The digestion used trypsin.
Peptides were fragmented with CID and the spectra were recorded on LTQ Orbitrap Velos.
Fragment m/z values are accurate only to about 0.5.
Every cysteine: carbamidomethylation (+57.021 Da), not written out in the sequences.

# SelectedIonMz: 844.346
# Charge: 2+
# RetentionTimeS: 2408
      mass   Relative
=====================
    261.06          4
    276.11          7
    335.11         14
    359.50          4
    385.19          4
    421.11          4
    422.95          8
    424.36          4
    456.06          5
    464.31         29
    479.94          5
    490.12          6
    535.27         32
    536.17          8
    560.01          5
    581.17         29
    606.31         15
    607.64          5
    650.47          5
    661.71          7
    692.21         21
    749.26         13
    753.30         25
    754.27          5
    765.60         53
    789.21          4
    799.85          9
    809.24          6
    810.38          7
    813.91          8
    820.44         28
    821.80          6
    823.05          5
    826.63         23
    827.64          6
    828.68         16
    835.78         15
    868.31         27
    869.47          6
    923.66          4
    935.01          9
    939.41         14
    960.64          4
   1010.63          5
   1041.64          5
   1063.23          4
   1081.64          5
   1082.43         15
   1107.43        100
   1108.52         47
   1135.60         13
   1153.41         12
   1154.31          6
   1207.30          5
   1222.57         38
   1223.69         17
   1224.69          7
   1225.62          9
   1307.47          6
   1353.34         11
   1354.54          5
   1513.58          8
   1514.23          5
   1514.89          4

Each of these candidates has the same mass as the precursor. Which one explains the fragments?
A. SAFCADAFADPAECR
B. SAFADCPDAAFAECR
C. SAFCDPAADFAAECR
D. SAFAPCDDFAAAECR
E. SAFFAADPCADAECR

It's C: SAFCDPAADFAAECR.

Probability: 0.99
What each peak is: y2 at 335.11 | y3 at 464.31 | y4 at 535.27 | y5 at 606.31 | y6 at 753.30 | y7 at 868.31 | y8 at 939.41 | y10 at 1107.43 | y11 at 1222.57 | y12++ at 692.21 | y13++ at 765.60 | b5 at 581.17 | b7 at 749.26 | b8 at 820.44 | b10 at 1082.43 | b11 at 1153.41 | b14 at 1513.58 | y4 isotope at 536.17 | y6 isotope at 754.27 | y7 isotope at 869.47 | y10 isotope at 1108.52 | b11 isotope at 1154.31 | y11 isotope at 1223.69